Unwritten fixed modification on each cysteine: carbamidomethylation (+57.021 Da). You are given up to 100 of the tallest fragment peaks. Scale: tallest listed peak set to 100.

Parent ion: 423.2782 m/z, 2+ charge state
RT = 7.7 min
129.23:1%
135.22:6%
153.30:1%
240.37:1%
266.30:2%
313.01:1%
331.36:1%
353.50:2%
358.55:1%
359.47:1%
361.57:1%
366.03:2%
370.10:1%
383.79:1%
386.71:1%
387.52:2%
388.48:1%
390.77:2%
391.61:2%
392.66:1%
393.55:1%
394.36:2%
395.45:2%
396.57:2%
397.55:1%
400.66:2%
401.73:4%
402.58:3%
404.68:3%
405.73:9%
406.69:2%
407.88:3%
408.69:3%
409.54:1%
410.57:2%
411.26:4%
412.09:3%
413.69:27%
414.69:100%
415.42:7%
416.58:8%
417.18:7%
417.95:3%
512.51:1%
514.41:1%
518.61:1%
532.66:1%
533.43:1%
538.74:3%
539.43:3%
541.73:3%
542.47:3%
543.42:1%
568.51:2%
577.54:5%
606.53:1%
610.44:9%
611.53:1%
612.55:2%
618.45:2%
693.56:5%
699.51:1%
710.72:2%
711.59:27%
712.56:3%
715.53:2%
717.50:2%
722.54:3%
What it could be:
1) K[Label:13C(6)]TASVLSK[Label:13C(6)] [very high, 99%]
Modifications: a heavy SILAC label on K1 and a heavy SILAC label on K8 | Elemental formula: C24[13C]12H68N10O12 | Calculated mass: 844.5421 Da | Error: -0.3 ppm | Matched intensity: 47% | Bond coverage: 3 of 7 | Protein: Ribosomal L1 domain-containing protein 1 (RSL1D1, O76021) | Taxon: Homo sapiens | Stretches of unproven order: S4-K8
Ions assigned: y(5) = 539.43, y(6) = 610.44, y(7) = 711.59, y(1)-H2O = 135.22, p-H2O++ = 414.69, y(6) iso1 = 611.53, y(7) iso1 = 712.56

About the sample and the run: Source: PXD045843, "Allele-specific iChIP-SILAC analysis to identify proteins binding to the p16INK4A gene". The analysed material came from Homo sapiens. Sample details: strain: HCT116; material: cells; treatment: anti-FLAG immunoprecipitation (iChIP of p16INK4A locus). The proteins were cleaved with trypsin. MS2 spectra: CID, acquired on LTQ Orbitrap Velos. The fragment scans are low resolution (about ±0.5 m/z).